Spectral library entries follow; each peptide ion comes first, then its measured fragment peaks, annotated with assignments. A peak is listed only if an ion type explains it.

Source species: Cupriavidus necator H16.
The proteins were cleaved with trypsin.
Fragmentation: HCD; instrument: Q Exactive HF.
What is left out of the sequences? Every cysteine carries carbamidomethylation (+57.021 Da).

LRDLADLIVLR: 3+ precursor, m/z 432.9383
158.093 3 y1-NH3+
175.119 30 y1+
185.165 9 internal IV-CO
187.072 2 internal AD
194.139 2 y3++
201.124 8 internal DL-CO
213.160 7 internal IV
229.119 3 internal DL
250.682 4 y4++
253.166 3 b2-NH3+
271.177 15 y2-NH3+
288.203 26 y2+
342.688 5 b6++
370.245 3 y3-NH3+
385.217 6 b3+
387.271 100 y3+
498.303 13 b4+
500.356 57 y4+
541.346 4 a5+
569.341 13 b5+
613.440 9 y5+
684.368 98 b6+
728.467 8 y6+
779.441 2 b7-H2O+
797.452 42 b7+
882.543 2 a8+
910.537 4 b8+
Est. probability: 99%

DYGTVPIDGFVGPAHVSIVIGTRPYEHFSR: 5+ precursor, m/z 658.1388
251.102 100 a2+
279.097 40 b2+
320.124 16 internal DGF
326.170 22 internal PID
336.119 21 b3+
419.156 62 b4-H2O+
437.166 30 b4+
518.224 33 b5-H2O+
633.342 19 y16+++
681.848 16 y11++
708.376 64 y19+++
731.382 19 y12++
741.399 44 y20+++
809.428 33 y22+++
831.441 73 y14++
847.771 98 y23+++
880.976 42 y15++
885.464 30 y24+++
917.815 20 y25+++
918.150 38 y25+++ 13C
949.506 20 y16++
1033.551 24 y18++
1062.059 46 y19++
1111.600 16 y20++
Est. probability: 99%

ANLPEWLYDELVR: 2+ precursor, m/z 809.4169
136.076 4 imm(Y)
158.092 5 a2+
159.092 8 imm(W)
169.061 14 b2-NH3+
175.119 13 y1+
186.087 93 b2+
199.108 15 internal PE-CO
211.145 4 internal LP
227.103 33 internal PE
299.171 12 b3+
387.273 4 y3+
413.182 16 internal PEW
516.314 15 y4+
526.266 7 internal LPEW
631.341 13 y5+
651.329 4 y10-H2O++
660.336 27 y10++
716.877 7 y11++
794.405 43 y6+
907.489 34 y7+
1093.569 49 y8+
1222.611 20 y9+
1319.664 100 y10+
Est. probability: 99%